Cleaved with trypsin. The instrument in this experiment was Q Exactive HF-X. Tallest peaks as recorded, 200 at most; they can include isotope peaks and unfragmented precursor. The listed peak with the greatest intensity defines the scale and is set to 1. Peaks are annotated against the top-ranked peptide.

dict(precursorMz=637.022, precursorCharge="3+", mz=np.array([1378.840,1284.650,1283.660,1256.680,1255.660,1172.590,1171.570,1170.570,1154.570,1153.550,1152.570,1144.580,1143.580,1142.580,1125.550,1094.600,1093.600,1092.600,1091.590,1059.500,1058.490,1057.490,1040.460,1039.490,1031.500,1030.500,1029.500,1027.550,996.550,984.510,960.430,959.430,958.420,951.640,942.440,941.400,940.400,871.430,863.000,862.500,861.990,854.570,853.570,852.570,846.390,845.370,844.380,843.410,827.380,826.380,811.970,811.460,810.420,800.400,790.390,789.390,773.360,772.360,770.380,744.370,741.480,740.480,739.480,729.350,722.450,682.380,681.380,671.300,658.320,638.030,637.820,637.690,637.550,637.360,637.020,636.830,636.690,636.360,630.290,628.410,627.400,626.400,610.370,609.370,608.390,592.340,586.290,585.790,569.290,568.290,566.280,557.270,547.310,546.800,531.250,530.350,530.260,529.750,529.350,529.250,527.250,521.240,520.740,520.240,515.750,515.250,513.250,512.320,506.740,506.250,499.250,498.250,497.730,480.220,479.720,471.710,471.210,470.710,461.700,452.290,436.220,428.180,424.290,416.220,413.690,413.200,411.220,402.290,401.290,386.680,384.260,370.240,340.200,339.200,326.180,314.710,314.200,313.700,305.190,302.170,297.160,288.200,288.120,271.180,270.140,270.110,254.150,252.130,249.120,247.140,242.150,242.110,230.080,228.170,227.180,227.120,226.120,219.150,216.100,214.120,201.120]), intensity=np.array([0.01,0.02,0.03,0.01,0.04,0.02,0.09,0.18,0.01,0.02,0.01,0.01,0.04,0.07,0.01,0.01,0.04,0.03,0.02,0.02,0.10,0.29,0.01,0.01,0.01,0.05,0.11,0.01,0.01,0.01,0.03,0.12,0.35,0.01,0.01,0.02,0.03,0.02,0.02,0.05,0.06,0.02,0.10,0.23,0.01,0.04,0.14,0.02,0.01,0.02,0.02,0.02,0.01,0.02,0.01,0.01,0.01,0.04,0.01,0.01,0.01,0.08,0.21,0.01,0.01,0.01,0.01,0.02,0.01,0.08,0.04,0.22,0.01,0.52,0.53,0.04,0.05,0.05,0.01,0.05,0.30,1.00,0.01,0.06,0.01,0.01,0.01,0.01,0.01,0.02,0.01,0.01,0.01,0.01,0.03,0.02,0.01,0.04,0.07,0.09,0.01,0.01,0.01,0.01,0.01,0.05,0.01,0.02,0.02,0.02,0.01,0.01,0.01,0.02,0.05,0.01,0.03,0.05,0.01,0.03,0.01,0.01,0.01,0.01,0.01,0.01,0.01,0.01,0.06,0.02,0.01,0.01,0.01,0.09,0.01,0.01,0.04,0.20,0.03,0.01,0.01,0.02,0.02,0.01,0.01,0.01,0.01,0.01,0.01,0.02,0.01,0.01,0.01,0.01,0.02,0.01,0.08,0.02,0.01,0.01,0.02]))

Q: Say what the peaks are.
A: 288.200 (y2) | 401.290 (y3) | 529.350 (y4) | 626.400 (y5) | 313.700 (y5^2) | 739.480 (y6) | 370.240 (y6^2) | 852.570 (y7) | 951.640 (y8) | 811.460 (y14^2) | 861.990 (y15^2) | 288.120 (b3) | 531.250 (b5) | 729.350 (b7) | 844.380 (b8) | 958.420 (b9) | 479.720 (b9^2) | 1057.490 (b10) | 529.250 (b10^2) | 1170.570 (b11) | 585.790 (b11^2) | 1283.660 (b12) | 271.180 (y2-NH3) | 384.260 (y3-NH3) | 512.320 (y4-NH3) | 609.370 (y5-NH3) | 305.190 (y5-NH3^2) | 722.450 (y6-NH3) | 681.380 (y12-NH3^2) | 270.110 (b3-H2O) | 513.250 (b5-H2O) | 826.380 (b8-H2O) | 413.690 (b8-H2O^2) | 940.400 (b9-H2O) | 470.710 (b9-H2O^2) | 1039.490 (b10-H2O) | 1040.460 (b10-NH3) | 520.240 (b10-H2O^2) | 520.740 (b10-NH3^2) | 1152.570 (b11-H2O) | 1153.550 (b11-NH3) | 1029.500 (a10) | 1142.580 (a11) | 1255.660 (a12) | 637.020 (parent^3) | 214.120 (int NV) | 226.120 (int PQ) | 242.150 (int QL) | 339.200 (int IPQ) | 428.180 (int PTDN) | 452.290 (int LIPQ) | 314.200 (y5^2 isotope) | 340.200 (int IPQ isotope) | 402.290 (y3 isotope) | 471.210 (b9-H2O^2 isotope) | 471.710 (b9-H2O^2 2nd isotope) | 480.220 (b9^2 isotope) | 521.240 (b10-NH3^2 isotope) | 529.750 (b10^2 isotope) | 530.350 (y4 isotope) | 586.290 (b11^2 isotope) | 610.370 (y5-NH3 isotope) | 627.400 (y5 isotope) | 637.360 (parent^3 isotope) | 637.690 (parent^3 2nd isotope) | 638.030 (parent^3 3rd isotope) | 740.480 (y6 isotope) | 741.480 (y6 2nd isotope) | 827.380 (b8-H2O isotope) | 853.570 (y7 isotope) | 854.570 (y7 2nd isotope) | 941.400 (b9-H2O isotope) | 959.430 (b9 isotope) | 960.430 (b9 2nd isotope) | 1030.500 (a10 isotope) | 1031.500 (a10 2nd isotope) | 1058.490 (b10 isotope) | 1059.500 (b10 2nd isotope) | 1143.580 (a11 isotope) | 1144.580 (a11 2nd isotope) | 1171.570 (b11 isotope)

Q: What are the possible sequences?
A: DATSRPTDNVLIPQLIR
Assignment confidence: 99%

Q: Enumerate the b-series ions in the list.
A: b3, b5, b7, b8, b9, b10, b11 and b12.

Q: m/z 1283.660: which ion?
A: The signal at m/z 1283.660 is annotated b12: the first 12 residues (DATSRPTDNVLI), charge 1+.

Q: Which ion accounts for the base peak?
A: m/z 626.400 is identified as y5, representing the last 5 residues (PQLIR), charge 1+.